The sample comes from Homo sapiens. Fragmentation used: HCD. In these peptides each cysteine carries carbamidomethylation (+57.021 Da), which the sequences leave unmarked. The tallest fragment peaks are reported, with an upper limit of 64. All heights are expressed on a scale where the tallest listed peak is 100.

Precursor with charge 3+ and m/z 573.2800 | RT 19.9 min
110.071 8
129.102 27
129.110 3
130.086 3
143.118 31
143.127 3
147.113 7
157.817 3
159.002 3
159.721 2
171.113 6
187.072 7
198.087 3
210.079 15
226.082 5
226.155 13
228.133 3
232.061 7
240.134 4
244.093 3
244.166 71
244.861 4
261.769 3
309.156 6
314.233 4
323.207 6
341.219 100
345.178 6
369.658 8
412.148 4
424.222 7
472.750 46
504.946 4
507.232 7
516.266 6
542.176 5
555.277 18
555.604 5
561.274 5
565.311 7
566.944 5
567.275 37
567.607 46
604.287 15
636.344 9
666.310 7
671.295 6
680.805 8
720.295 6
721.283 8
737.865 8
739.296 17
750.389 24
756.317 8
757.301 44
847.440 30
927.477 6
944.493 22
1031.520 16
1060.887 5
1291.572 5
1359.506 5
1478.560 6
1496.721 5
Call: QN(deam)GEEKSPPNASHPPK, probability 90%
Formula: C72H112N22O27
Monoisotopic mass: 1716.8067 Da
Precursor mass error: +6.7 ppm
Intensity explained: 75%
Bond coverage: 10 of 15
From protein: CapZ-interacting protein (RCSD1, Q6JBY9)
Location: 62-77
Organism: Homo sapiens
Residues whose order the peaks leave open: Q1-N2, G3-K6, S12-H13
Fragment assignments:
110.071 8 imm H
129.102 27 y1-H2O
129.110 3 n/a
130.086 3 y1-NH3
143.118 31 n/a
143.127 3 n/a
147.113 7 y1
157.817 3 n/a
159.002 3 n/a
159.721 2 n/a
171.113 6 y3^2
187.072 7 int GE
198.087 3 n/a
210.079 15 n/a
226.082 5 b2-H2O
226.155 13 y2-H2O
228.133 3 n/a
232.061 7 n/a
240.134 4 n/a
244.093 3 b2
244.166 71 y2
244.861 4 n/a
261.769 3 n/a
309.156 6 int PPN
314.233 4 n/a
323.207 6 y3-H2O
341.219 100 y3
345.178 6 int EKS
369.658 8 n/a
412.148 4 b4-H2O
424.222 7 y8^2
472.750 46 y9^2
504.946 4 n/a
507.232 7 int PNASH
516.266 6 y10^2
542.176 5 b5-NH3
555.277 18 n/a
555.604 5 n/a
561.274 5 n/a
565.311 7 y5
566.944 5 n/a
567.275 37 parent-H2O^3
567.607 46 parent-NH3^3
604.287 15 int PPNASH
636.344 9 y6
666.310 7 n/a
671.295 6 n/a
680.805 8 n/a
720.295 6 n/a
721.283 8 n/a
737.865 8 y14^2
739.296 17 n/a
750.389 24 y7
756.317 8 b7-H2O
757.301 44 b7-NH3
847.440 30 y8
927.477 6 y9-NH3
944.493 22 y9
1031.520 16 y10
1060.887 5 n/a
1291.572 5 n/a
1359.506 5 n/a
1478.560 6 n/a
1496.721 5 n/a